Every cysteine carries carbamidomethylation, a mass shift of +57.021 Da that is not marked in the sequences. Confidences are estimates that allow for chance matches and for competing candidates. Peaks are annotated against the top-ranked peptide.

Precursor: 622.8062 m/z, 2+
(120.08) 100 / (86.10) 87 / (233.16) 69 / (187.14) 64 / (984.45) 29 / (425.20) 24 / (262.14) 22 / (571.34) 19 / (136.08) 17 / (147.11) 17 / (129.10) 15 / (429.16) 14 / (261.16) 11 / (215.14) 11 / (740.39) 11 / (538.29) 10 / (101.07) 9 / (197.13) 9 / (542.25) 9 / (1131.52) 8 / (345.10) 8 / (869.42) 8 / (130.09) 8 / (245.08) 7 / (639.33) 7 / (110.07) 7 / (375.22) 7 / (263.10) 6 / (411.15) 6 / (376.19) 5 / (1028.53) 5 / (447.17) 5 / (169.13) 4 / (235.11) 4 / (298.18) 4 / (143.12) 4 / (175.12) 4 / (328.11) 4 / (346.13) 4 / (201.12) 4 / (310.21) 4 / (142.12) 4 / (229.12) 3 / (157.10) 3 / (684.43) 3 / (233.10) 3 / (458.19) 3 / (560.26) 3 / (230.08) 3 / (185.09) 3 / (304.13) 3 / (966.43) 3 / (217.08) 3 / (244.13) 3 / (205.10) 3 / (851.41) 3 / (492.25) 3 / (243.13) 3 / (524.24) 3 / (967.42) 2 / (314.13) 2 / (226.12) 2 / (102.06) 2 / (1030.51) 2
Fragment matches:
y1 147.11
y2 262.14
y3 425.20
y4 538.29
y5 639.33
y6 740.39
y7 869.42
y8 984.45
y9 1131.52
b2 261.16
b3 376.19
y1-H2O 129.10
y1-NH3 130.09
y2-H2O 244.13
y7-H2O 851.41
y8-H2O 966.43
y8-NH3 967.42
a2 233.16
int(DE-CO) 217.08
int(FD-CO) 235.11
int(DE) 245.08
int(FD) 263.10
int(DETT) 447.17
imm(L/I) 86.10
imm(E) 102.06
imm(F) 120.08
imm(Y) 136.08
Top candidate: LFDETTLYDK
Match confidence: 0.99
PTMs: none; Chemical formula: C57H85N11O20; Monoisotopic mass: 1243.5972 Da; Matched intensity: 66%; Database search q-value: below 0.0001; Precursor neutral mass: 1243.598 Da
Likely co-fragmented peptide: TIDNDIPVIDK (2+, m/z 621.83): b2 215.14, y3 375.22, y5 571.34, y6 684.43, y9 1028.53

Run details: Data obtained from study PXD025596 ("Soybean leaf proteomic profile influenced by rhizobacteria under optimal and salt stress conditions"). Sample from Glycine max. Experimental condition: material: leaf; setting: growth chamber, vermiculite; time: 28 days after planting. The protease here was trypsin. Tandem mass spectra were obtained on Q Exactive HF.